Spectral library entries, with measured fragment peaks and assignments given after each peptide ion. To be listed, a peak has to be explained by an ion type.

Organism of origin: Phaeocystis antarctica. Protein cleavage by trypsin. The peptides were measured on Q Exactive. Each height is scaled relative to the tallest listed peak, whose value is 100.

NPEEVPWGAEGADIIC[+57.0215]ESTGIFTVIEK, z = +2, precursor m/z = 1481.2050
[212.102,27%] (b2)
[227.101,12%] (internal PE)
[259.092,8%] (internal EE)
[276.155,6%] (y2)
[323.132,21%] (b3-18)
[324.119,7%] (b3-17)
[341.146,27%] (b3)
[356.144,36%] (internal PEE)
[389.240,11%] (y3)
[412.194,9%] (internal PWGA)
[452.176,9%] (b4-18)
[453.162,34%] (b4-17)
[455.212,9%] (internal PEEV)
[470.187,100%] (b4)
[488.308,11%] (y4)
[552.230,23%] (b5-17)
[569.255,52%] (b5)
[589.355,21%] (y5)
[736.421,23%] (y6)
[1197.092,23%] (y22^2)
[1383.688,12%] (y12)
[1496.750,11%] (y13)
[1852.909,10%] (y17)
[1981.963,10%] (y18)
[2393.163,31%] (y22)
[2394.162,50%] (y22 iso1)
Confidence: 99%

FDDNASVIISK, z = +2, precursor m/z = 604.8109
[84.081,13%] (imm K-17)
[86.097,74%] (imm L/I)
[87.055,3%] (imm N)
[120.081,100%] (imm F)
[129.102,24%] (y1-18)
[130.086,8%] (y1-17)
[147.112,16%] (y1)
[159.076,2%] (internal AS)
[169.097,4%] (internal SV-18)
[173.128,14%] (internal IS-28)
[185.164,29%] (internal VI-28)
[187.107,2%] (internal SV)
[201.123,15%] (internal IS)
[213.159,8%] (internal VI)
[216.133,3%] (y2-18)
[217.116,4%] (y2-17)
[230.076,2%] (internal DN)
[234.144,26%] (y2)
[235.107,19%] (a2)
[263.101,14%] (b2)
[282.180,3%] (internal SVI-18)
[300.191,8%] (internal SVI)
[347.228,15%] (y3)
[378.130,4%] (b3)
[460.309,7%] (y4)
[559.383,3%] (y5)
[646.409,9%] (y6)
[717.446,3%] (y7)
[946.515,3%] (y9)
[1061.540,3%] (y10)
Confidence: 99%

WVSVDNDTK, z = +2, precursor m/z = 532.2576
[74.060,33%] (imm T)
[84.081,59%] (imm K-17)
[87.056,11%] (imm N)
[88.040,9%] (imm D)
[129.102,100%] (y1-18)
[130.086,28%] (y1-17)
[147.112,32%] (y1)
[159.091,81%] (imm W)
[248.159,36%] (y2)
[258.160,88%] (a2)
[286.154,21%] (b2)
[592.253,8%] (y5)
[778.358,63%] (y7)
[877.430,8%] (y8)
Confidence: 99%

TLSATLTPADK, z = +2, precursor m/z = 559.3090
[84.081,1%] (imm K-17)
[86.097,29%] (imm L/I)
[88.040,1%] (imm D)
[129.102,2%] (y1-18)
[130.086,1%] (y1-17)
[131.081,2%] (internal SA-28)
[147.112,4%] (y1)
[159.076,1%] (internal SA)
[173.128,11%] (internal LS-28)
[187.144,100%] (a2)
[201.123,7%] (internal LS)
[215.139,25%] (b2)
[242.113,2%] (internal SAT-18)
[260.123,2%] (internal SAT)
[262.139,6%] (y2)
[270.144,1%] (internal TPA)
[284.123,5%] (internal PAD)
[284.161,5%] (b3-18)
[302.171,4%] (b3)
[333.178,2%] (y3)
[355.197,4%] (b4-18)
[385.171,2%] (internal TPAD)
[412.219,4%] (y4-18)
[430.229,39%] (y4)
[456.246,2%] (b5-18)
[474.254,2%] (b5)
[513.268,2%] (y5-18)
[531.278,9%] (y5)
[644.362,4%] (y6)
[745.403,7%] (y7)
[885.459,2%] (y9-18)
[903.477,15%] (y9)
Confidence: 99%

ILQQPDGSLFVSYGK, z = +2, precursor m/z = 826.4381
[120.081,20%] (imm F)
[129.102,18%] (y1-18)
[136.076,34%] (imm Y)
[147.112,10%] (y1)
[199.180,35%] (a2)
[204.134,19%] (y2)
[227.175,29%] (b2)
[355.233,23%] (b3)
[367.196,9%] (y3)
[370.208,8%] (internal LQQ)
[454.229,32%] (y4)
[553.301,14%] (y5)
[585.295,12%] (y11^2)
[640.320,8%] (y12-18^2)
[700.362,16%] (y6)
[704.345,10%] (y13-18^2)
[957.504,15%] (y9)
[1072.530,9%] (y10)
[1169.584,100%] (y11)
[1280.617,12%] (y12-17)
Confidence: 99%